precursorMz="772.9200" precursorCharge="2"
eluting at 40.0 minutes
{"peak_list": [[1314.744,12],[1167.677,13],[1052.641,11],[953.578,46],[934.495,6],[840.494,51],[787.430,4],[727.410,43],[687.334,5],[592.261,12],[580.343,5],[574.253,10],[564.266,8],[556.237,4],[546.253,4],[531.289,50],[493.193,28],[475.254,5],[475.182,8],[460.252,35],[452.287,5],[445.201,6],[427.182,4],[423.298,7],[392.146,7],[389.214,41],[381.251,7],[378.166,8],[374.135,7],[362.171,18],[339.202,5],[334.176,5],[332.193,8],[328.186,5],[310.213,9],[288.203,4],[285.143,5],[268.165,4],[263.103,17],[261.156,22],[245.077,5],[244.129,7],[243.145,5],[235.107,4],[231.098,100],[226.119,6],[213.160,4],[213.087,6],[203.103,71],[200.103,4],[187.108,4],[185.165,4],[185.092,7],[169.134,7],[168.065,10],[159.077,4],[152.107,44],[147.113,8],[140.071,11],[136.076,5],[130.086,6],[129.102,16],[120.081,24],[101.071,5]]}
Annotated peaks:
147.113: y(1) +K
261.156: y(2) +N
332.193: y(3) +A
389.214: y(4) +G
460.252: y(5) +A
531.289: y(6) +A
727.410: y(7) +K[Crotonyl]
840.494: y(8) +L
953.578: y(9) +I
1052.641: y(10) +V
1167.677: y(11) +D
1314.744: y(12) +F
231.098: b(2) +TE
378.166: b(3) +F
493.193: b(4) +D
592.261: b(5) +V
129.102: y(1)-H2O
130.086: y(1)-NH3
243.145: y(2)-H2O
244.129: y(2)-NH3
213.087: b(2)-H2O
475.182: b(4)-H2O
574.253: b(5)-H2O
687.334: b(6)-H2O
203.103: a(2)
564.266: a(5)
185.165: VI-CO internal
200.103: AAG internal
213.160: VI internal
235.107: FD-CO internal
263.103: FD internal
268.165: K[Crotonyl]A internal
310.213: LK[Crotonyl] internal
328.186: DVI internal
339.202: K[Crotonyl]AA internal
362.171: FDV internal
374.135: EFD-H2O internal
381.251: LK[Crotonyl]A internal
392.146: EFD internal
423.298: ILK[Crotonyl] internal
452.287: LK[Crotonyl]AA internal
475.254: FDVI internal
120.081: immonium F
Peptide call: TEFDVILK[Crotonyl]AAGANK, almost certain, 99%
Explained intensity: 83%
Bonds covered: 12 of 13
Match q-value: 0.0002
Taxon: Escherichia coli

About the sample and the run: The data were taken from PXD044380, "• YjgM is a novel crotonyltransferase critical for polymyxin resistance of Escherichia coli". Derived from Escherichia coli. The digestion used trypsin. Setup: Q Exactive, HCD.